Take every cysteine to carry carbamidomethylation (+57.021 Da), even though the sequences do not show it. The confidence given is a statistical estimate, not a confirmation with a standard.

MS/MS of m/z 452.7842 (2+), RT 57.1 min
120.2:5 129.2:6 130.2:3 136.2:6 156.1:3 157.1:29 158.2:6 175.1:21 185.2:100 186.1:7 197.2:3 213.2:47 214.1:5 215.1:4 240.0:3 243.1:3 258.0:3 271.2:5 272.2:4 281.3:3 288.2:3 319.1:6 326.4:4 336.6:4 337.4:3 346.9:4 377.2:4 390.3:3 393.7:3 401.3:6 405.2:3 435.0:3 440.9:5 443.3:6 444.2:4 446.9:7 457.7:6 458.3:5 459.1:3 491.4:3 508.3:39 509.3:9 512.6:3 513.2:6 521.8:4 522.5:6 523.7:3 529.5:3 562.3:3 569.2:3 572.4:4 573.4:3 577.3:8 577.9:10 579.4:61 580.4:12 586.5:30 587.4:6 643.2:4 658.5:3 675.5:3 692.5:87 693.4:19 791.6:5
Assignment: LVIAGYLR
Probability correct: 0.99
Alternatives: none
Mass error: -0.4 ppm | Share of listed intensity explained: 65% | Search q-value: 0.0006
Annotated peaks:
120.2 5 none
129.2 6 none
130.2 3 none
136.2 6 immonium Y
156.1 3 none
157.1 29 y1-H2O
158.2 6 none
175.1 21 y1
185.2 100 a2
186.1 7 none
197.2 3 none
213.2 47 b2
214.1 5 none
215.1 4 none
240.0 3 none
243.1 3 none
258.0 3 none
271.2 5 y2-NH3
272.2 4 none
281.3 3 none
288.2 3 y2
319.1 6 none
326.4 4 b3
336.6 4 none
337.4 3 none
346.9 4 none
377.2 4 none
390.3 3 none
393.7 3 none
401.3 6 none
405.2 3 none
435.0 3 none
440.9 5 none
443.3 6 none
444.2 4 none
446.9 7 none
457.7 6 none
458.3 5 none
459.1 3 none
491.4 3 none
508.3 39 y4
509.3 9 y4 iso1
512.6 3 none
513.2 6 none
521.8 4 none
522.5 6 none
523.7 3 none
529.5 3 none
562.3 3 y5-NH3
569.2 3 none
572.4 4 none
573.4 3 none
577.3 8 none
577.9 10 none
579.4 61 y5
580.4 12 y5 iso1
586.5 30 none
587.4 6 none
643.2 4 none
658.5 3 none
675.5 3 none
692.5 87 y6
693.4 19 y6 iso1
791.6 5 none

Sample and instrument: The sample is from Methylorubrum extorquens PA1. Sample details: strain: PA1; material: bacterial cells; setting: in planta (Arabidopsis thaliana phyllosphere). The protease here was trypsin. How were the spectra acquired? On Orbitrap Fusion, using HCD. The fragment scans are low resolution (about ±0.5 m/z).